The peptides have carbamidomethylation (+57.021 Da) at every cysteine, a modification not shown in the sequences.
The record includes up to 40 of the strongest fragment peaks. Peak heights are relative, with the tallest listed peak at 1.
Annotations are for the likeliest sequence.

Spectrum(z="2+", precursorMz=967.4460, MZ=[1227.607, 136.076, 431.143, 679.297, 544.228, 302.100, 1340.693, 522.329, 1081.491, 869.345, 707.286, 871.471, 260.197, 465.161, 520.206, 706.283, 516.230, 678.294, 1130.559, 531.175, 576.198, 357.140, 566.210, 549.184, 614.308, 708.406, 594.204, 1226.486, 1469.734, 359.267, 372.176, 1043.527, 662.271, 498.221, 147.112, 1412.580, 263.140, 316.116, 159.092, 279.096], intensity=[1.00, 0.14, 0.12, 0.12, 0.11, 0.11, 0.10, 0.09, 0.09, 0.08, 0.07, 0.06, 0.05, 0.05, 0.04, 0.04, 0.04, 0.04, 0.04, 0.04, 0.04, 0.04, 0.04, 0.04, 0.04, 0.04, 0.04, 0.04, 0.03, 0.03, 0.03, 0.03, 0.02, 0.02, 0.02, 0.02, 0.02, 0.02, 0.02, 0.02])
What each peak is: {"136.076": "imm Y", "147.112": "y1", "159.092": "imm W", "260.197": "y2", "263.140": "internal YV", "279.096": "b2", "302.100": "internal N[Deamidated]GE", "316.116": "internal GEE", "357.140": "internal PSGD", "359.267": "y3", "372.176": "internal EEL", "431.143": "internal N[Deamidated]GEE", "465.161": "b4", "520.206": "internal PSGDY", "522.329": "y4", "566.210": "a5", "576.198": "b5-H2O", "594.204": "b5", "614.308": "y10++", "679.297": "a6", "706.283": "internal PSGDYW", "707.286": "b6", "708.406": "y5", "871.471": "y6", "1043.527": "y8", "1130.559": "y9", "1226.486": "b11", "1227.607": "y10", "1340.693": "y11", "1412.580": "b12", "1469.734": "y12"}
Top candidate: YN[Deamidated]GEELPSGDYWYVLK 0.98
Modifications: deamidation on N2
Molecular formula: C91H124N18O29
Share of listed intensity explained: 84%
Bonds covered: 12 of 15
From protein: Gliding motility-associated C-terminal domain-containing protein (SAMN05444388_108158, A0A1M5RHW8)
Protein positions: 5398-5413
Organism: Flavobacterium johnsoniae
Neutral mass: 1932.877 Da

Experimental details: Sample source (organism): Flavobacterium johnsoniae. Conditions of this sample: strain: CJ1827 (streptomycin-resistant derivative of ATCC 17061); material: cell lysate; medium: Casitone Yeast Extract (CYE); extract: anti-GFP co-immunoprecipitation after DSSO cross-linking. Enzyme used for proteolysis: trypsin. Instrument used: Q Exactive Plus. The software merged each recognised isotope cluster into one peak at charge 1.